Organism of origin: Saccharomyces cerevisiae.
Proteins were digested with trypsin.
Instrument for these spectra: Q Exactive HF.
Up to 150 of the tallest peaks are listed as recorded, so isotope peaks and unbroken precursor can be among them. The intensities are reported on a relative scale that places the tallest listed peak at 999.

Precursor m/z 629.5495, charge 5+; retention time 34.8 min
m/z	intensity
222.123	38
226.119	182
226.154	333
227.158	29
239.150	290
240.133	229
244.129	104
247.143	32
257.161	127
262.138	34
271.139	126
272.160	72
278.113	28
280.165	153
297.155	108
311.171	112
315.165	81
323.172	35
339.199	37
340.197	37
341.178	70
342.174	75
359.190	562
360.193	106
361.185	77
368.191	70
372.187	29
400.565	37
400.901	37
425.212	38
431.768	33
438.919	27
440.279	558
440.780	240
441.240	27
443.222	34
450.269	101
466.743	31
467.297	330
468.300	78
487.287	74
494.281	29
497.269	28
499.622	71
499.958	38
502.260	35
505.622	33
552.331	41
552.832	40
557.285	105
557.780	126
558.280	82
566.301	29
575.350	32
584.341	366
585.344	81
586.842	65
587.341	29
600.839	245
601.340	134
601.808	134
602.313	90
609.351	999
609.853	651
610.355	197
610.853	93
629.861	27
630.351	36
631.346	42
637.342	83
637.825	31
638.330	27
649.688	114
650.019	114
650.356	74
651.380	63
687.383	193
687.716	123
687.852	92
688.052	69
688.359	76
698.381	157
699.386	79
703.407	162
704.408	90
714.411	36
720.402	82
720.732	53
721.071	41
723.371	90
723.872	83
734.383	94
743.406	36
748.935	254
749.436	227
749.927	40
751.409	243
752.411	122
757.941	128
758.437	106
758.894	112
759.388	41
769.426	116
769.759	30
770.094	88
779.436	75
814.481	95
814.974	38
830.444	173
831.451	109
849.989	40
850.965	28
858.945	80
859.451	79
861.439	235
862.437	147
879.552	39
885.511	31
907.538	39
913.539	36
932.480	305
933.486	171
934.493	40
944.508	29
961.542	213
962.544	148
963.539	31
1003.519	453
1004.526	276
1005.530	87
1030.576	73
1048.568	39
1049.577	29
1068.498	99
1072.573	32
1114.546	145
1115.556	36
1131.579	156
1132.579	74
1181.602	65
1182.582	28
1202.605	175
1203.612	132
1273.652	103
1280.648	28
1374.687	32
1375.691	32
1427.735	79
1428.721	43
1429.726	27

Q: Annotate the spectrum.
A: 262.138 (y2), 359.190 (y3), 487.287 (y4), 584.341 (y5), 698.381 (y6), 861.439 (y7), 932.480 (y8), 466.743 (y8^2), 1003.519 (y9), 502.260 (y9^2), 1131.579 (y10), 566.301 (y10^2), 1202.605 (y11), 601.808 (y11^2), 1273.652 (y12), 637.342 (y12^2), 1374.687 (y13), 687.852 (y13^2), 723.371 (y14^2), 758.894 (y15^2), 858.945 (y17^2), 257.161 (b2), 467.297 (b4), 651.380 (b6), 779.436 (b7), 907.538 (b8), 552.331 (b10^2), 609.351 (b11^2), 438.919 (b12^3), 714.411 (b13^2), 757.941 (b14^2), 505.622 (b14^3), 814.481 (b15^2), 849.989 (b16^2), 885.511 (b17^2), 961.542 (b28^3), 244.129 (y2-18), 341.178 (y3-18), 1114.546 (y10-17), 557.285 (y10-18^2), 557.780 (y10-17^2), 1427.735 (y14-18), 239.150 (b2-18), 240.133 (b2-17), 450.269 (b4-17), 494.281 (b9-17^2), 600.839 (b11-17^2), 748.935 (b14-18^2), 1048.568 (p^3), 226.119 (int QP), 226.154 (int KP), 271.139 (int AAQ), 272.160 (int SLA), 278.113 (int YN), 311.171 (int PVN), 315.165 (int AATA), 339.199 (int QPL), 340.197 (int NPK), 342.174 (int AAQA), 372.187 (int TAAQ), 227.158 (int KP+i), 360.193 (y3+i), 468.300 (b4+i), 552.832 (b10^2+i), 558.280 (y10-17^2+i), 585.344 (y5+i), 601.340 (b11-17^2+i), 602.313 (y11^2+i), 609.853 (b11^2+i), 610.355 (b11^2+2i), 610.853 (b11^2+3i), 688.359 (y13^2+i), 699.386 (y6+i), 723.872 (y14^2+i), 749.436 (b14-18^2+i), 758.437 (b14^2+i), 859.451 (y17^2+i), 862.437 (y7+i), 933.486 (y8+i), 934.493 (y8+2i), 1004.526 (y9+i), 1005.530 (y9+2i), 1115.556 (y10-17+i), 1132.579 (y10+i), 1203.612 (y11+i), 1375.691 (y13+i)

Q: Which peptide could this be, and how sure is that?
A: KQPLPSQKPVNPLSLAATAAQAAYNPKPDK
Assignment confidence: 99%